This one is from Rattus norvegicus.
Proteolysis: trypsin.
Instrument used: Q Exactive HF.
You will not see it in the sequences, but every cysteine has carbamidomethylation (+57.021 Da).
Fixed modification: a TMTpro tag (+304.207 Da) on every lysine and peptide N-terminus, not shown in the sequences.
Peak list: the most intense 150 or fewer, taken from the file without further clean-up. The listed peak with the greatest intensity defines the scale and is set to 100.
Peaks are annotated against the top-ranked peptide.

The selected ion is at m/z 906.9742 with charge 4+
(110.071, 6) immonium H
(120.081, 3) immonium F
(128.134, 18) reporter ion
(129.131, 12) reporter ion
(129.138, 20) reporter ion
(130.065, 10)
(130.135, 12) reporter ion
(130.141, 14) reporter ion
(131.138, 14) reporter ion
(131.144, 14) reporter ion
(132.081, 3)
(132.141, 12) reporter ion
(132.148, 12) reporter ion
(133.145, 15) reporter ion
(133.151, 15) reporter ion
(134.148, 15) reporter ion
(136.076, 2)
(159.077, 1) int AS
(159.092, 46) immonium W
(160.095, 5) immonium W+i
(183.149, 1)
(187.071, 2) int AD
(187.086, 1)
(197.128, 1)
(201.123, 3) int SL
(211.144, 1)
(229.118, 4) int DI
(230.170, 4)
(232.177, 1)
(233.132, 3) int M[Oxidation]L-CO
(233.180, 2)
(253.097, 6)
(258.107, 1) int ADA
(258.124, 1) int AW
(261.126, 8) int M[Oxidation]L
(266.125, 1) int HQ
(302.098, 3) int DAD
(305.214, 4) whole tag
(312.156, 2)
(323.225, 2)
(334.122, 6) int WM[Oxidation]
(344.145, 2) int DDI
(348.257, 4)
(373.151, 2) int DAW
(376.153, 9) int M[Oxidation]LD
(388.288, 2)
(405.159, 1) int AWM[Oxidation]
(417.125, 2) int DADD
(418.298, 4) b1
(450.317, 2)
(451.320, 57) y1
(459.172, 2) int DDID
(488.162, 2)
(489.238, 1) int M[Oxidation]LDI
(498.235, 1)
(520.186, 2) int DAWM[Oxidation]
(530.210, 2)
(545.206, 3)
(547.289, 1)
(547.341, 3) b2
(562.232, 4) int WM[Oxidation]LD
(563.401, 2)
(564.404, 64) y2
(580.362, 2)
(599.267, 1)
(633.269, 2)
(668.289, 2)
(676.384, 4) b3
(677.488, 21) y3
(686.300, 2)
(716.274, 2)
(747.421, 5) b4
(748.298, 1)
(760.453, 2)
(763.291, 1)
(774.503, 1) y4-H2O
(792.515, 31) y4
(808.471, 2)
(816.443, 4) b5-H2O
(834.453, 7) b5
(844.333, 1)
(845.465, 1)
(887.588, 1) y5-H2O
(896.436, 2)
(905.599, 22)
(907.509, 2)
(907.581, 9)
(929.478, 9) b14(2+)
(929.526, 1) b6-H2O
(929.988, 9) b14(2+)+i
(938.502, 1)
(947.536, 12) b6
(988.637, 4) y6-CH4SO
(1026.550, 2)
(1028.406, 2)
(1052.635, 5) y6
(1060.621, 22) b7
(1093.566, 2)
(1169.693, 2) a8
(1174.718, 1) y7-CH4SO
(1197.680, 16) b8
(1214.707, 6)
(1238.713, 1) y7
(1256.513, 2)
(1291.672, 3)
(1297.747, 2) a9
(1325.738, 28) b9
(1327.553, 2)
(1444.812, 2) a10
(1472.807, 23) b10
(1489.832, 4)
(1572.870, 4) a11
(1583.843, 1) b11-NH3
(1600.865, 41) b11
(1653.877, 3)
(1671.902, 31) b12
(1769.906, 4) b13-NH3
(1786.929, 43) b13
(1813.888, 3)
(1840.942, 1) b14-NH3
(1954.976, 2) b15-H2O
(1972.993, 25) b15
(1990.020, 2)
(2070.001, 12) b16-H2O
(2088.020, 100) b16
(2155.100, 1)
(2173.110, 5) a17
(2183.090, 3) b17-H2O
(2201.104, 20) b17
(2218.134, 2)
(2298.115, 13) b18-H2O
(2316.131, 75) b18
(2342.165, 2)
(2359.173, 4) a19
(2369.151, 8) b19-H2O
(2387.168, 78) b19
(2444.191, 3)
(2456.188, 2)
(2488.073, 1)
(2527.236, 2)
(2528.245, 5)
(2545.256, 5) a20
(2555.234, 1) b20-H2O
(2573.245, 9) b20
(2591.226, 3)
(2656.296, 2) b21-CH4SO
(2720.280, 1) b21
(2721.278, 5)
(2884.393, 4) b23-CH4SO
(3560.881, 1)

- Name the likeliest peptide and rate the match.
    LEEASLLHQFQADADDIDAWM[Oxidation]LDILK [0.99]